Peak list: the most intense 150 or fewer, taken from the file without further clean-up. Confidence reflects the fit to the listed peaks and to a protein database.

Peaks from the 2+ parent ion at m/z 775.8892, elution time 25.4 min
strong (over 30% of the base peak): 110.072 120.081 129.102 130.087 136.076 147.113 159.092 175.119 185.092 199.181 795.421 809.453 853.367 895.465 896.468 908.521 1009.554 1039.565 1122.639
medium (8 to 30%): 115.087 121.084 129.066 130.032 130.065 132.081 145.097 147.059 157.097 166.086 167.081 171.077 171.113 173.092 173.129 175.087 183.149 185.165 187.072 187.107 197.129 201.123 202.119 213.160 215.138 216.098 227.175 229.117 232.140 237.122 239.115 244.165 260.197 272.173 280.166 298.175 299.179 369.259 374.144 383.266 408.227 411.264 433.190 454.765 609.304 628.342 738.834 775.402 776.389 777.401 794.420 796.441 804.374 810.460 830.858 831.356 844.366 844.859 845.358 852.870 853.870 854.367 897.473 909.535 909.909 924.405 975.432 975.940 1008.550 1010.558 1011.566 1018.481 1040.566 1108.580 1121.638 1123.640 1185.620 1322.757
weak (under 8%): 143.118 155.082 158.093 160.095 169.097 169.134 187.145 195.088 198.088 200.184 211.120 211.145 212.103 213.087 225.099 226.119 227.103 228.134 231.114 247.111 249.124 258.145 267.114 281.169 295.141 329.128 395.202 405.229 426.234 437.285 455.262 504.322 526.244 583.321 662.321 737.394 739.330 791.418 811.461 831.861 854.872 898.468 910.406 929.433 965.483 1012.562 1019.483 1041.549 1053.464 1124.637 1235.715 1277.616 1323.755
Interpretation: LVRPEVDVMC[Propionamide]TAF, confident, 99%
Mods: propionamide on C10
Chemical formula: C68H111N17O20S2
Bonds covered: 7 of 12
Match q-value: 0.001
Protein's organism: Homo sapiens
Measured neutral mass: 1549.764 Da
Residues whose order the peaks leave open: L1-V2, P4-D7, C10-T11
Interpreted peaks:
Imm-F: 120.081
b(8): 908.521
b(7): 809.453
b(9): 1039.565
y(1): 166.086
b(7) isotope: 810.460
b(9) isotope: 1040.566
a(9): 1011.566
a(2): 185.165
b(8) 2+: 454.765
y(2): 237.122
b(2): 213.160
Imm-F isotope: 121.084
b(3): 369.259
b(7) 2+: 405.229
a(9) isotope: 1012.562
b(7) 2nd isotope: 811.461
b(8) 2+ isotope: 455.262

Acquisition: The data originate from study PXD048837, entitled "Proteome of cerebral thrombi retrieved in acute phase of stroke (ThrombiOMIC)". Taxonomy: Homo sapiens. Sample conditions: material: cerebral thrombus; clinical group: acute ischemic stroke with large vessel occlusion; treatment: mechanical thrombectomy; extract: gel portion 130-40 kDa, in-gel tryptic digest. The protein sample was treated with trypsin for digestion. Spectra were recorded on Q Exactive using HCD fragmentation.